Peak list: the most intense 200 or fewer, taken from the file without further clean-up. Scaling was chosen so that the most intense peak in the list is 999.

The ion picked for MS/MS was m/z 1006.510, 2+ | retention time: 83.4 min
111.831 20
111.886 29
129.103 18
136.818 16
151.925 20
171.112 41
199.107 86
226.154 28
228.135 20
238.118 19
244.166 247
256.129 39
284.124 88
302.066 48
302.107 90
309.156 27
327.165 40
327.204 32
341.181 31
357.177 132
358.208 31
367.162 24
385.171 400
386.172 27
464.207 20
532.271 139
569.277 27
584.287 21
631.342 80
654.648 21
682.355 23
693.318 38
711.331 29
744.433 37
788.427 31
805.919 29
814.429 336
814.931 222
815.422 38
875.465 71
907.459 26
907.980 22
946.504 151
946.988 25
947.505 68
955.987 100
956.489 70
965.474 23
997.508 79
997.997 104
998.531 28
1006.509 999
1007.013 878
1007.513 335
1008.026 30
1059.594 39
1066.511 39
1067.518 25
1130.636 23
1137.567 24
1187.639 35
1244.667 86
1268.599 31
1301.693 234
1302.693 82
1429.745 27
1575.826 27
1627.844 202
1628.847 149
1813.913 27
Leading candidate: TPGEPTQGGGAIAMLVSSNPK (confident)
Formula: C85H142N24O30S
Calculated monoisotopic mass: 2011.0044 Da
Cleavages seen: 17 of 20
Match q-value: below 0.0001
Protein: Hydroxymethylglutaryl-CoA synthase (BSQ49_04555, A0A3Q8CLQ2)
Species: Liquorilactobacillus hordei
Observed mass: 2011.005 Da
Stretches of unproven order: P5-T6, P20-K21
What each peak is:
precursor++ 1006.51
precursor++ M+1 1007.01
b4 385.17
y17++ 814.43
precursor++ M+2 1007.51
y2 244.17
y14 1301.69
y17++ M+1 814.93
y17 1627.84
y9 946.50
y17 M+1 1628.85
y5 532.27
a4 357.18
precursor-NH3++ 998.00
y20++ 955.99
int. PGE 284.12
b2 199.11
y13 1244.67
y14 M+1 1302.69
y6 631.34
precursor-H2O++ 997.51
y8 875.47
y20++ M+1 956.49
y9 M+1 947.51
a2 171.11
int. PTQ 327.17
y10 1059.59
b12 1066.51
b3 256.13
b7-H2O 693.32
y7 744.43
y12 1187.64
y3-NH3 341.18
b14 1268.60
y3 358.21
y17-NH3++ 805.92
b7 711.33
y2-H2O 226.15
b4 M+1 386.17
int. PTQ-H2O 309.16
y19 1813.91
y15 1429.75
y19++ 907.46
y20-H2O++ 946.99
b12 M+1 1067.52
b13 1137.57
b4-H2O 367.16
y11 1130.64
a3 228.14
b5-H2O 464.21
b3-H2O 238.12
y1-H2O 129.10

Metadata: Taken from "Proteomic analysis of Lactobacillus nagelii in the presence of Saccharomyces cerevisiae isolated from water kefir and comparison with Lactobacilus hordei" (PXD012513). Conditions of this sample: organism: Liquorilactobacillus hordei; strain: TMW 1.1822; material: whole culture cells; treatment: none (single culture); time: 10 hour; medium: water kefir medium. enzyme=trypsin. Instrument = Q Exactive HF; fragmentation = HCD.